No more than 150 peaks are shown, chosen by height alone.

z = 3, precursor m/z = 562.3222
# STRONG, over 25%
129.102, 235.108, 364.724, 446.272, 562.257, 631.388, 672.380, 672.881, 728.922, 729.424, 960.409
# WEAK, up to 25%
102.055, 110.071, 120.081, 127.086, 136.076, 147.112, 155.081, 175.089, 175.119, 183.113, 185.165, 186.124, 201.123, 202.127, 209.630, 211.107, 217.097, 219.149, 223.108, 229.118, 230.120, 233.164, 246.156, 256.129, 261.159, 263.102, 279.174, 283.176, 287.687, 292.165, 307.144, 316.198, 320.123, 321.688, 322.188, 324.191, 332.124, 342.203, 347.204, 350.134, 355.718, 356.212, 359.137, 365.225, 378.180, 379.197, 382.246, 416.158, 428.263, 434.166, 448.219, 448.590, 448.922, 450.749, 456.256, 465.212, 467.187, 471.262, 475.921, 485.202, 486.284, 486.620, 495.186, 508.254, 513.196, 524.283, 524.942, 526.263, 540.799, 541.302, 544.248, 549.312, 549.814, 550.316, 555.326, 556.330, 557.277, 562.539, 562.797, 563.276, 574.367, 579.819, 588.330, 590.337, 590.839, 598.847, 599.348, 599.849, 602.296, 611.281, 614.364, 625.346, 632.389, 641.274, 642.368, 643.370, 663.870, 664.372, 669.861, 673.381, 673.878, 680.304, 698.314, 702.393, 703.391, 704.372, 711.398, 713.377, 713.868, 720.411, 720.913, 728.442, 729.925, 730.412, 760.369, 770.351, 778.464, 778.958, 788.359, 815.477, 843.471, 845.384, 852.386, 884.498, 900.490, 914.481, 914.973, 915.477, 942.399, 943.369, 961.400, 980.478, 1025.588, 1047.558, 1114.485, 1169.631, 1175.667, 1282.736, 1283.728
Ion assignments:
y(1): 175.119
y(5): 642.368
y(5) 2+: 321.688
y(7): 884.498
y(9) 2+: 549.312
y(10) 2+: 598.847
y(11) 2+: 672.380
y(11) 3+: 448.590
y(12) 2+: 728.922
y(12) 3+: 486.284
y(13) 2+: 778.464
b(2): 229.118
b(3): 342.203
y(5)-NH3: 625.346
y(9)-NH3 2+: 540.799
y(10)-NH3 2+: 590.337
y(11)-NH3 2+: 663.870
y(12)-NH3 2+: 720.411
b(2)-H2O: 211.107
b(3)-H2O: 324.191
b(4)-H2O: 471.262
a(1): 102.055
a(2): 201.123
internal GRLE: 456.256
imm F: 120.081
a(2) isotope: 202.127
b(2) isotope: 230.120
y(5) 2+ isotope: 322.188
y(11) 3+ isotope: 448.922
y(12) 3+ isotope: 486.620
y(9)-NH3 2+ isotope: 541.302
y(9) 2+ isotope: 549.814
y(9) 2+ 2nd isotope: 550.316
y(10)-NH3 2+ isotope: 590.839
y(10) 2+ isotope: 599.348
y(10) 2+ 2nd isotope: 599.849
y(5) isotope: 643.370
y(11)-NH3 2+ isotope: 664.372
y(11) 2+ isotope: 672.881
y(11) 2+ 2nd isotope: 673.381
y(11) 2+ 3rd isotope: 673.878
y(12)-NH3 2+ isotope: 720.913
y(12) 2+ isotope: 729.424
y(12) 2+ 2nd isotope: 729.925
y(13) 2+ isotope: 778.958
Assignment: EVLFVGRLEPNQKR, 99%
PTMs: none
Formula: C75H125N23O21
Calculated monoisotopic mass: 1683.9420 Da
Matched intensity: 35%
Cleavages seen: 8 of 13
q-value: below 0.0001
From protein: Glycosyl transferase group 1 (Amuc_2090, B2UPM1)
Residues: 214-227
Species: Akkermansia muciniphila
Neutral mass: 1683.945 Da
Order not fixed by the main ion series: G6-R7, L8-E9, P10-K13
Another precursor seems to contribute: DFSYKFGDPGKVTAR/3 at m/z 563.29, with y(2) 246.156, b(2) 263.102, y(3) 347.204, b(3) 350.134, y(4) 446.272, b(4) 513.196, y(5) 574.367, y(6) 631.388, y(7) 728.442, b(6) 788.359, y(8) 843.471, b(7) 845.384, y(9) 900.490, b(8) 960.409, y(10) 1047.558, b(10) 1114.485

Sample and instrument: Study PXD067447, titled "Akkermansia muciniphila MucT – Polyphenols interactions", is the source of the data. The analysed material came from Akkermansia muciniphila ATCC BAA-835. The sample: strain: MucT (ATCC BAA-835); material: cells; medium: basal medium; treatment: vehicle control; time: 21 h. Digestion protease: trypsin. The mass spectrometer used was Orbitrap Exploris 480, with HCD as the fragmentation method.